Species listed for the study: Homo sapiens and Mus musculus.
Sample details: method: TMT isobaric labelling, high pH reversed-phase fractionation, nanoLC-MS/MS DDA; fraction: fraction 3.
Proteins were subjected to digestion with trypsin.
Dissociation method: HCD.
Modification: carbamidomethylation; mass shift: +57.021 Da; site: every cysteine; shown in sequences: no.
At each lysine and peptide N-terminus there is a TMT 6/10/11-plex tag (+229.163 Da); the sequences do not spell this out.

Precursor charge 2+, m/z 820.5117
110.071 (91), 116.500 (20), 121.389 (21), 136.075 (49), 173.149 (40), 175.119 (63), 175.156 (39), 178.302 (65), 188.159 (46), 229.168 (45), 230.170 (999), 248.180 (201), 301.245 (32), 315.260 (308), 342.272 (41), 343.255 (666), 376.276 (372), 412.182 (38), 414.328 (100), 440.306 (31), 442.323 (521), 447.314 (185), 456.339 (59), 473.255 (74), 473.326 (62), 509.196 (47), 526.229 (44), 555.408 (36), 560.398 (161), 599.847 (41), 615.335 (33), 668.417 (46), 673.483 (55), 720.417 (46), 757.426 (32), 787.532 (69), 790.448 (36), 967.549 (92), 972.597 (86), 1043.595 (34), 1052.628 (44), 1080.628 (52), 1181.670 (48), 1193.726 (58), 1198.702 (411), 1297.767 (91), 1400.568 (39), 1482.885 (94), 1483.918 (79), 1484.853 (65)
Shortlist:
1. IVPEGQNILAK (99%)
PTMs: only the fixed ones; Backbone bonds with an ion: 8 of 10; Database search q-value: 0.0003; From protein: Kinetochore-associated protein 1 (Kntc1, Q8C3Y4); Protein positions: 616-626; Precursor neutral mass: 1639.009 Da; Order not fixed by the main ion series: P3-E4, G5-Q6
Peak annotations:
230.170: cleaved tag
343.255: b1
442.323: b2
1198.702: y9
376.276: y1
315.260: a1
447.314: y2
560.398: y3
414.328: a2
967.549: b7
1297.767: y10
972.597: y7
787.532: y5
673.483: y4
1080.628: b8
1181.670: y9-17
668.417: b4
1052.628: a8
526.229: internal PEGQN
412.182: internal PEGQ